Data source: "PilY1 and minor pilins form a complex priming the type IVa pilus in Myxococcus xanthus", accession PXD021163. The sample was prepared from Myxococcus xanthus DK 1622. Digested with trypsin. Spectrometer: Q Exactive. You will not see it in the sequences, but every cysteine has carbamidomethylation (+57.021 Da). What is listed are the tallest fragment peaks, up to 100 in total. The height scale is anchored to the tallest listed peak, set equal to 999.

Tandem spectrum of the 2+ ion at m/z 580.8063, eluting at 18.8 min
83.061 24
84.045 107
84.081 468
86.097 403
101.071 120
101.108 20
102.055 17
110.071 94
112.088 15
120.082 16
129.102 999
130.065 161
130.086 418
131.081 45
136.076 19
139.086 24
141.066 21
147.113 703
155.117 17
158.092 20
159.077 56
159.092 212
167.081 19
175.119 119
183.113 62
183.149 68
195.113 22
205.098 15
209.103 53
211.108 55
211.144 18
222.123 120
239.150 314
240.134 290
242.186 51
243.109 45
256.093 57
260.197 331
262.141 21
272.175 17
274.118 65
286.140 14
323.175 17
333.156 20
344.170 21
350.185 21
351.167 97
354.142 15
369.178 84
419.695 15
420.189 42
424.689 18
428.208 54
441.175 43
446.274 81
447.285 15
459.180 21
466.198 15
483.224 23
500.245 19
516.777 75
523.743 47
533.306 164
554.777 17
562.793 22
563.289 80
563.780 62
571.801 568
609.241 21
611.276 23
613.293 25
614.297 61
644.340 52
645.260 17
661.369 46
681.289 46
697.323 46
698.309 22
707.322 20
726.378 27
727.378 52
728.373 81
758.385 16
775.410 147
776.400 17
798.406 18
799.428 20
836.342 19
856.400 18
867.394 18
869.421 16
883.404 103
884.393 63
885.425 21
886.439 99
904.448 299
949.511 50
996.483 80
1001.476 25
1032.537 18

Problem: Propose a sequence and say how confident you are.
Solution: QKENQSWLK
ID confidence: confident, 99%

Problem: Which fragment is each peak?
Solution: y_1 147.11 | y_2 260.20 | y_3 446.27 | y_4 533.31 | y_5 661.37 | y_6 775.41 | y_7 904.45 | y_8 1032.54 | y_8(2+) 516.78 | b_4 500.25 | y_1-H2O 129.10 | y_1-NH3 130.09 | y_2-H2O 242.19 | y_5-NH3 644.34 | y_6-NH3 758.39 | y_7-H2O 886.44 | b_2-H2O 239.15 | b_2-NH3 240.13 | b_3-NH3 369.18 | b_4-NH3 483.22 | b_5-NH3 611.28 | b_6-H2O 697.32 | b_6-NH3 698.31 | b_7-H2O 883.40 | b_7-NH3 884.39 | b_8-H2O 996.48 | a_1 101.07 | precursor-H2O(2+) 571.80 | int(NQ) 243.11 | int(SW) 274.12 | int(ENQS) 459.18 | imm. E-H2O 84.05 | imm. K-NH3 84.08 | imm. L/I 86.10 | imm. K 101.11 | imm. E 102.06 | imm. W 159.09

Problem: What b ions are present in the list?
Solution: b4.

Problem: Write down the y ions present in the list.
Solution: y1, y2, y3, y4, y5, y6, y7 and y8.